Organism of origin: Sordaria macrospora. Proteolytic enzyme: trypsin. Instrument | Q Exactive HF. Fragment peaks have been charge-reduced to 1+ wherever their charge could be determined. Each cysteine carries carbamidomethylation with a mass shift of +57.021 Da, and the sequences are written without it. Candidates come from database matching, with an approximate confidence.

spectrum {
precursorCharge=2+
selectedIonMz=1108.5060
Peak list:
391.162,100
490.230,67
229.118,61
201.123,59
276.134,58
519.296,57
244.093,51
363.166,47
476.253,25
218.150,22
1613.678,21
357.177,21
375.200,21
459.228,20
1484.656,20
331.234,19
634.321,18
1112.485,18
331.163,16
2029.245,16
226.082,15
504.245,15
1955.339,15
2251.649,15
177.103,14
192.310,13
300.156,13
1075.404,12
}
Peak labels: 218.150 is y2 +AK, 331.234 is y3 +I, 519.296 is y5 +GM, 634.321 is y6 +D, 1112.485 is y10, 1484.656 is y14, 229.118 is b2 +ID, 300.156 is b3 +A, 357.177 is b4 +G, 504.245 is b5 +F, 201.123 is a2, 476.253 is a5, 244.093 is int(DAG), 276.134 is int(AGF), 375.200 is int(AGFV), 391.162 is int(DAGF)
Plausible peptides:
  IDAGFVEGDTVS[+27.9949]EAYDGMIAK, 85%
Calculated mass: 2214.9991 Da | Intensity explained: 68% | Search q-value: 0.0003 | Organism: Sordaria macrospora